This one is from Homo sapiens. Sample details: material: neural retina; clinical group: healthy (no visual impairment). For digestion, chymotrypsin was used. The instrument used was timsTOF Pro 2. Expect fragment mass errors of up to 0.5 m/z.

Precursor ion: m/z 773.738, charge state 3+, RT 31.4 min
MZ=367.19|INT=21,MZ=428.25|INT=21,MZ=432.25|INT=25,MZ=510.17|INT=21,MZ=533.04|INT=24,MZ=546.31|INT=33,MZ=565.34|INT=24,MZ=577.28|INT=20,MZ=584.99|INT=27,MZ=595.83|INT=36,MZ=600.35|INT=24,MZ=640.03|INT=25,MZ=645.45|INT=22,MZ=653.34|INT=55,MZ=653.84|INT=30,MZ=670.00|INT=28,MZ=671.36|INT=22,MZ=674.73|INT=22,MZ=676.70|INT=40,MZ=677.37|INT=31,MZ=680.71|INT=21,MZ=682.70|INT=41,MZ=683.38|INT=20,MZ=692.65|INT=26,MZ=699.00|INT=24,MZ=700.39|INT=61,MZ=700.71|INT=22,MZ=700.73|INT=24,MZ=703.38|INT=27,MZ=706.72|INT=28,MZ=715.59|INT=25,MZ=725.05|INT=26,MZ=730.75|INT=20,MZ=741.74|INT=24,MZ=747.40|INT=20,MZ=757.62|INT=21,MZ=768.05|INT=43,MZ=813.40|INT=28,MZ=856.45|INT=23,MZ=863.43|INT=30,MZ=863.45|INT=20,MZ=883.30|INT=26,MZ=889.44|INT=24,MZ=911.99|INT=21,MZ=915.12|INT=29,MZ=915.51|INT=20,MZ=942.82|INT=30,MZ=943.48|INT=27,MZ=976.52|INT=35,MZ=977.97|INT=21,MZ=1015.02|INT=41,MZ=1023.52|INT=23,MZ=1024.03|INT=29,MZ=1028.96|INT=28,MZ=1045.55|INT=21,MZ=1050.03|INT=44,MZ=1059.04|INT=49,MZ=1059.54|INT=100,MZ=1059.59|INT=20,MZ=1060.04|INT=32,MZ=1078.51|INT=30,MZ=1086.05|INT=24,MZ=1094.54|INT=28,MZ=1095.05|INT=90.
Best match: IQEQHVQIDVDVSKPDLTAAL - 90%
Elemental formula: C101H167N27O35
Matched intensity: 34%
Cleavages seen: 10 of 20
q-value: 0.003
Residues whose order the peaks leave open: I1-Q7, S13-K14, P15-T18
Peak identities:
432.25	b7^2+
546.31	b9^2+
565.34	y11^2+
595.83	b10^2+
653.34	b11^2+
682.70	b18^3+
700.39	y7
768.05	prec-18^3+
863.43	b7
915.51	y9
976.52	b8
1023.52	b18^2+
1050.03	b19-18^2+
1059.54	b19^2+
1095.05	b20^2+